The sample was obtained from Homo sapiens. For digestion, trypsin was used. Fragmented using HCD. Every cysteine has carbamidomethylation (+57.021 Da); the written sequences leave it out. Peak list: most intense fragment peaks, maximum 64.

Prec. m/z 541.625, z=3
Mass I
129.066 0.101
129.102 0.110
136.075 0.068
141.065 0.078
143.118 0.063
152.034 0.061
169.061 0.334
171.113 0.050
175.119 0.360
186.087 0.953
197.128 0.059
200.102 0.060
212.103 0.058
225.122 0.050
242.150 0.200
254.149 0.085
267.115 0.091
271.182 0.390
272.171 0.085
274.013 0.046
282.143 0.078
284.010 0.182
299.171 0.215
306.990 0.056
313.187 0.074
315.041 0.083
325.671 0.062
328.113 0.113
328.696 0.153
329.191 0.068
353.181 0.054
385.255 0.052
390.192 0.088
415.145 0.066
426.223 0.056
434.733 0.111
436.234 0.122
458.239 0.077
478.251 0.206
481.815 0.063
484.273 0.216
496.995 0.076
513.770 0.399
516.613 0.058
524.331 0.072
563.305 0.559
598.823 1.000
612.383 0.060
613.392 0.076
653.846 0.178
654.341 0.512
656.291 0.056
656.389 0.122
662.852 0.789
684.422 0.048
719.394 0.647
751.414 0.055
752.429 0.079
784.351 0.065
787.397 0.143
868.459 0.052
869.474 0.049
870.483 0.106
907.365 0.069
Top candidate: GQIQAVASPDDPIRR (99%)
Elemental formula: C68H115N23O23; Backbone bonds with an ion: 10 of 14; Organism: Homo sapiens; Observed mass: 1621.853 Da; Order taken from the database: G1-Q2, P9-D10, P12-R14
Ions assigned: 175.119 [y1], 271.182 [y4^2+], 656.389 [y5], 328.696 [y5^2+], 868.459 [y7], 434.733 [y7^2+], 478.251 [y8^2+], 513.770 [y9^2+], 563.305 [y10^2+], 598.823 [y11^2+], 662.852 [y12^2+], 719.394 [y13^2+], 186.087 [b2], 299.171 [b3], 524.331 [y4-NH3], 426.223 [y7-NH3^2+], 653.846 [y12-H2O^2+], 654.341 [y12-NH3^2+], 169.061 [b2-NH3], 282.143 [b3-NH3], 143.118 [internal AV-CO], 171.113 [internal AV], 200.102 [internal QA], 242.150 [internal QI], 313.187 [internal IQA], 328.113 [internal PDD], 415.145 [internal SPDD]